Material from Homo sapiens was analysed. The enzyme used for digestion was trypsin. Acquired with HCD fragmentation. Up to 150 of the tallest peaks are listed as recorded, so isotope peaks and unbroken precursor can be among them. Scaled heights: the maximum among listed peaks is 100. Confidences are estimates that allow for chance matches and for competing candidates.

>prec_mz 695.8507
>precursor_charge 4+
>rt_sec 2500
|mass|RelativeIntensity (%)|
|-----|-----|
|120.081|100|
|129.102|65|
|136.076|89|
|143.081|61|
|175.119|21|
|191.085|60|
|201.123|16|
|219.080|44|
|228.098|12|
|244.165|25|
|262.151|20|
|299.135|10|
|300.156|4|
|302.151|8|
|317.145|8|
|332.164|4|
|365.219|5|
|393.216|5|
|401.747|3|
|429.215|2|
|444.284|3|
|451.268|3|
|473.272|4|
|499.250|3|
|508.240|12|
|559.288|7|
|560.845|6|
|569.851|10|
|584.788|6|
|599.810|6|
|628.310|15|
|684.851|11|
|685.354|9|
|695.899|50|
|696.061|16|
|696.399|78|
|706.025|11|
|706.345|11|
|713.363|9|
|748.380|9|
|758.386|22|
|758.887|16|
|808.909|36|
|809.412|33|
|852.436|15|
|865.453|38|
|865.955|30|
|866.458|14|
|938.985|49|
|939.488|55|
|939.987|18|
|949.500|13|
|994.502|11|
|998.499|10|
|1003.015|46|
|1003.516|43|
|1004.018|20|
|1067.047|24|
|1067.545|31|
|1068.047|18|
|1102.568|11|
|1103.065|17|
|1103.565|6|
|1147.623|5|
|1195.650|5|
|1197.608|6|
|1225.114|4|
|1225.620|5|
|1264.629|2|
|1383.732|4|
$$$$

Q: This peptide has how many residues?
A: Length: 25 residues.

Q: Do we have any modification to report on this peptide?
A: None to report.

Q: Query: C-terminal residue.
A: Arginine [R].

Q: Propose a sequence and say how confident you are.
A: SMIGSTAQQFLTFLSHRGEETGNIR - 99%

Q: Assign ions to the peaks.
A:
m/z 120.081: imm(F)
m/z 191.085: a2
m/z 939.488: y16(2+) M+1
m/z 938.985: y16(2+)
m/z 1003.015: y17(2+)
m/z 219.080: b2
m/z 1003.516: y17(2+) M+1
m/z 865.453: y15(2+)
m/z 808.909: y14(2+)
m/z 809.412: y14(2+) M+1
m/z 1067.545: y18(2+) M+1
m/z 865.955: y15(2+) M+1
m/z 1067.047: y18(2+)
m/z 758.386: y13(2+)
m/z 175.119: y1
m/z 1004.018: y17(2+) M+2
m/z 939.987: y16(2+) M+2
m/z 1068.047: y18(2+) M+2
m/z 1103.065: y19(2+) M+1
m/z 758.887: y13(2+) M+1
m/z 201.123: LS internal
m/z 628.310: y11(2+)
m/z 866.458: y15(2+) M+2
m/z 1102.568: y19(2+)
m/z 994.502: y17-17(2+)
m/z 684.851: y12(2+)
m/z 685.354: y12(2+) M+1
m/z 317.145: GSTA internal
m/z 302.151: MIG internal
m/z 1103.565: y19(2+) M+2
m/z 584.788: y10(2+)
m/z 1225.620: y22(2+) M+1
m/z 332.164: b3
m/z 1225.114: y22(2+)